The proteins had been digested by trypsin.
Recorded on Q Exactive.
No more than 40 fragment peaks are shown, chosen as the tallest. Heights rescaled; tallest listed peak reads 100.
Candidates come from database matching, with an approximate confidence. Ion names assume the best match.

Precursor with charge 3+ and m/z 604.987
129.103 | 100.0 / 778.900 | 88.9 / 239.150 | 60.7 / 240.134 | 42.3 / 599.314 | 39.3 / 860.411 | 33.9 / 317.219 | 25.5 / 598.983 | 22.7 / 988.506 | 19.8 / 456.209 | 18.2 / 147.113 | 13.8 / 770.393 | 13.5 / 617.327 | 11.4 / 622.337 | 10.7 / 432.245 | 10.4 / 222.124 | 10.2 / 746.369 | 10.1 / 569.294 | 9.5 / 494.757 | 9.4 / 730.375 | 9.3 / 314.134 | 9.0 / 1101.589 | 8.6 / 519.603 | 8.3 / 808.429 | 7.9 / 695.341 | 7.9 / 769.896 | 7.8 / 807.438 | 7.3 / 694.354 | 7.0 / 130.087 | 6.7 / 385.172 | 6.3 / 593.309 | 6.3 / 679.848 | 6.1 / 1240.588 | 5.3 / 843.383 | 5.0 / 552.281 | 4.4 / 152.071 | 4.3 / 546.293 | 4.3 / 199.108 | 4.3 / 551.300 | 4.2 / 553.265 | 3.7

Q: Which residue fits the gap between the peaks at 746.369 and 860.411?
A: The separation is 114.042, consistent with asparagine (N) at residue mass 114.043.

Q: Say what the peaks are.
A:
129.103 y1-H2O
778.900 y15++
239.150 b2-H2O
240.134 b2-NH3
599.314 parent-NH3+++
860.411 y8
317.219 y3
598.983 parent-H2O+++
988.506 y9
456.209 int PTDAA
147.113 y1
770.393 y15-NH3++
617.327 y6
622.337 y12++
432.245 y4
746.369 y7
569.294 int PTDAAI
494.757 y9++
730.375 y14++
314.134 int PTD
1101.589 y10
519.603 y15+++
695.341 b7-NH3
769.896 y15-H2O++
807.438 b8-H2O
694.354 b7-H2O
130.087 y1-NH3
385.172 int PTDA
679.848 y13++
843.383 y8-NH3
552.281 b5-H2O
546.293 y5
199.108 int PT
551.300 y10++
553.265 b5-NH3

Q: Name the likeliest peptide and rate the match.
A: QKPTDAAIKNEANN[Deamidated]GLK (0.98)